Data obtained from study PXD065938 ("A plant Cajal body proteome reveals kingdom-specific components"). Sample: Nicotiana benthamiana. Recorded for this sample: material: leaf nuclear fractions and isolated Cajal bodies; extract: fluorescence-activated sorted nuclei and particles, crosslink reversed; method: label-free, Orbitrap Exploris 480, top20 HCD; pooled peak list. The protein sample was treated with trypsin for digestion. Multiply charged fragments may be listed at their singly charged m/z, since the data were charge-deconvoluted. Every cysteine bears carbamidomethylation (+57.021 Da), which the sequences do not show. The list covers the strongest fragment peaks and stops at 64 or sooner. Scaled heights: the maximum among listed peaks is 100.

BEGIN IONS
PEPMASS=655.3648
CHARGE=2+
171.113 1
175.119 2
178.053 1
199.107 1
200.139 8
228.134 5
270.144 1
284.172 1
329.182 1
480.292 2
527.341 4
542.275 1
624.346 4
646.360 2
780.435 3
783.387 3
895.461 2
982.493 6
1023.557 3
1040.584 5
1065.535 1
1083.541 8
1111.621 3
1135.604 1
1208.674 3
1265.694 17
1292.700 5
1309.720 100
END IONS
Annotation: 175.119 [y1 +R] | 527.341 [y4 +RPV] | 1040.584 [y9] | 1111.621 [y10 +A] | 1208.674 [y11 +P] | 199.107 [b2 +TP] | 270.144 [b3 +A] | 783.387 [b8] | 1135.604 [b11 +RPV] | 1023.557 [y9-NH3] | 171.113 [a2] | 646.360 [p-H2O^2] | 1309.720 [p]
Likeliest peptide: TPAPSTIDRPVR (90%)
Modifications: none; Share of listed intensity explained: 66%; Backbone bonds with an ion: 5 of 11; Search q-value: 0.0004; Protein: DNA ligase 1-like (LOC104223389, A0A1U7W3E8); Residues: 212-223; Observed mass: 1308.715 Da